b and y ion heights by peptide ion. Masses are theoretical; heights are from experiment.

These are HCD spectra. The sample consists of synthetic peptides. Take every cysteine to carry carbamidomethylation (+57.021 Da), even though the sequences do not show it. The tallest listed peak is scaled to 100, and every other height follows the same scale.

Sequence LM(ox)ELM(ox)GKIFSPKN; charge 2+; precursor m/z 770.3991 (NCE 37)
133.061 8 y1
261.127 83 b2
261.156 44 y2
358.208 100 y3
390.169 93 b3
445.241 38 y4
503.253 17 b4
575.818 3 y10^2
592.309 21 y5
650.289 2 b5
705.393 13 y6
833.488 5 y7
890.509 24 y8
948.489 3 b8
1037.545 13 y9
1150.629 5 y10
1279.672 4 y11

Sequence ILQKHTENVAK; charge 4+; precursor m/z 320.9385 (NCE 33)
147.113 87 y1
159.113 5 y3^2
218.150 100 y2
227.175 8 b2
317.218 9 y3
355.201 5 b9^3
399.709 4 y7^2
431.261 4 y4
560.304 3 y5
661.352 9 y6
798.410 8 y7

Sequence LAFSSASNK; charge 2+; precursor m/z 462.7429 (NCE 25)
147.113 3 y1
185.128 52 b2
261.156 2 y2
332.197 5 b3
348.188 5 y3
370.682 15 y7^2
406.201 1 y8^2
419.225 9 y4
419.229 9 b4
506.257 19 y5
506.261 19 b5
577.298 1 b6
593.289 37 y6
740.357 100 y7
811.394 33 y8

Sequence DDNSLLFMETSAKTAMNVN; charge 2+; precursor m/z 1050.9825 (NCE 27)
232.129 57 y2
432.136 100 b4
545.220 96 b5
658.304 86 b6
777.392 60 y7
805.373 58 b7
848.429 40 y8
935.461 78 y9
984.956 80 b18^2
1036.509 84 y10
1165.552 56 y11
1296.592 84 y12

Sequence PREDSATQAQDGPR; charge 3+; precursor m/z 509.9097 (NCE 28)
175.119 3 y1
254.161 3 b2
272.172 6 y2
286.643 8 y5^2
322.162 7 y6^2
328.654 8 b6^2
329.193 43 y3
379.177 32 b7^2
386.191 9 y7^2
436.715 11 y8^2
443.207 34 b8^2
444.220 47 y4
478.725 23 b9^2
498.231 58 b4
542.755 6 b10^2
572.279 66 y5
585.263 13 b5
600.268 6 b11^2
643.316 100 y6
656.300 69 b6
757.348 25 b7
771.374 31 y7
872.422 5 y8
885.406 16 b8
956.443 9 b9

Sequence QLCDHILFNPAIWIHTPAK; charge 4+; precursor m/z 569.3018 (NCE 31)
147.113 22 y1
218.150 6 y2
242.150 8 b2
277.158 12 y5^2
315.203 56 y3
327.637 6 b5^2
333.700 6 y6^2
378.554 28 y10^3
384.179 7 b6^2
416.250 41 y4
416.568 1 y11^3
426.740 27 y7^2
440.721 5 b7^2
483.282 20 y8^2
514.255 5 b8^2
518.801 10 y9^2
553.309 52 y5
567.327 100 y10^2
571.277 37 b9^2
619.803 8 b10^2
620.319 6 b15^3
624.348 17 y11^2
654.266 10 b5
655.322 4 b11^2
666.393 42 y6
678.352 3 y17^3
697.883 7 y12^2
754.425 8 y13^2
767.350 6 b6
852.473 81 y7
880.435 7 b7
965.557 35 y8
1027.503 6 b8
1036.594 11 y9
1133.647 11 y10
1141.546 7 b9

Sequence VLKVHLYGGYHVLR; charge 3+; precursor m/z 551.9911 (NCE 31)
175.119 36 y1
213.160 18 b2
262.669 23 y4^2
288.203 18 y2
387.271 25 y3
401.222 12 y7^2
440.323 20 b4
482.754 20 y8^2
524.330 23 y4
539.296 15 y9^2
577.382 9 b5
607.825 100 y10^2
634.351 9 b11^2
657.359 39 y11^2
687.394 6 y5
721.407 87 y12^2
744.415 23 y6
777.949 36 y13^2
801.437 58 y7
964.500 66 y8
1077.584 32 y9

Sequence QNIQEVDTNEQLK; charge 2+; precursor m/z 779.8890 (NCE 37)
147.113 23 y1
243.109 100 b2
260.197 28 y2
356.193 40 b3
388.255 25 y3
484.251 2 b4
517.298 24 y4
631.341 19 y5
732.389 49 y6
847.416 57 y7
946.484 40 y8
1075.527 35 y9
1203.585 17 y10
1316.669 9 y11

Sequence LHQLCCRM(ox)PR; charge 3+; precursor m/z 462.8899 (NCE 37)
175.119 39 y1
251.150 100 b2
272.172 38 y2
379.209 17 b3
448.188 6 y6^2
504.730 30 y7^2
568.760 55 y8^2
637.289 14 y9^2

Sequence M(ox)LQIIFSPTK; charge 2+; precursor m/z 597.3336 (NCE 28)
147.113 5 y1
248.160 1 y2
261.127 41 b2
345.213 28 y3
346.703 2 y6^2
389.185 55 b3
432.245 30 y4
467.274 1 y8^2
502.269 23 b4
579.314 49 y5
615.353 10 b5
692.398 69 y6
762.422 4 b6
805.482 81 y7
849.454 2 b7
933.540 100 y8
1046.625 14 y9

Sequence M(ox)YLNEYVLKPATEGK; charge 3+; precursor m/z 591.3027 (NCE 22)
147.113 12 y1
204.134 21 y2
311.106 30 b2
365.708 6 y7^2
422.250 5 y8^2
424.190 16 b3
471.785 7 y9^2
553.316 12 y10^2
602.314 35 y6
617.838 10 y11^2
667.276 6 b5
674.859 100 y12^2
784.887 6 b13^2
812.933 39 y14^2
843.493 8 y8

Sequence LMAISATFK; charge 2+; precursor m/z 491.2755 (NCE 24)
147.113 1 y1
245.132 28 b2
294.181 1 y2
316.169 11 b3
333.695 1 y6^2
369.213 1 y7^2
395.229 1 y3
429.253 1 b4
434.733 5 y8^2
466.266 2 y4
516.285 1 b5
553.298 15 y5
666.382 16 y6
737.419 100 y7
868.460 16 y8